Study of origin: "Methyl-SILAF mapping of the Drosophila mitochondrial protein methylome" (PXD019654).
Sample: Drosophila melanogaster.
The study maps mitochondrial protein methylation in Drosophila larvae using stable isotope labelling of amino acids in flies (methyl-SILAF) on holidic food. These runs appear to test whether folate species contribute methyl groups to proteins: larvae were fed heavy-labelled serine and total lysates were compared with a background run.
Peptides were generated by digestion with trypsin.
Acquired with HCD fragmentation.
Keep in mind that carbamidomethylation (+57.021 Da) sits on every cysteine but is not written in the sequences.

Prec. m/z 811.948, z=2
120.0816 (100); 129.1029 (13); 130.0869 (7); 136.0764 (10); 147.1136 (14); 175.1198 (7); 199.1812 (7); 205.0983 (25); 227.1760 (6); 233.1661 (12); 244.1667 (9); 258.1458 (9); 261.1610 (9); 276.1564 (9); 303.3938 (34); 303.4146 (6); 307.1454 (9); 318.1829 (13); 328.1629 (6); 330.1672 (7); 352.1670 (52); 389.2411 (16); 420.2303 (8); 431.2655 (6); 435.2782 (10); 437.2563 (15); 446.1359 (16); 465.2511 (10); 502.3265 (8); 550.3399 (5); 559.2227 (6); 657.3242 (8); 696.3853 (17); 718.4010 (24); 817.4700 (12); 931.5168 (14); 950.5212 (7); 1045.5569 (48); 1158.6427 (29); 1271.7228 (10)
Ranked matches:
1) FGFLLNNVSEIIEK 99%
Molecular formula: C76H119N17O22
Cleavages seen: 11 of 13
Observed mass: 1621.881 Da
Identified fragments:
immonium F 120.0816
y1-H2O 129.1029
y1-NH3 130.0869
y1 147.1136
int. LL-CO 199.1812
b2 205.0983
int. LL 227.1760
int. FL-CO 233.1661
y2-H2O 258.1458
int. FL 261.1610
y2 276.1564
int. GFL 318.1829
int. NNV 328.1629
int. SEI 330.1672
b3 352.1670
y3 389.2411
int. GFLL 431.2655
a4 437.2563
b4 465.2511
y4 502.3265
y6 718.4010
y7 817.4700
y8 931.5168
y9 1045.5569
y10 1158.6427
y11 1271.7228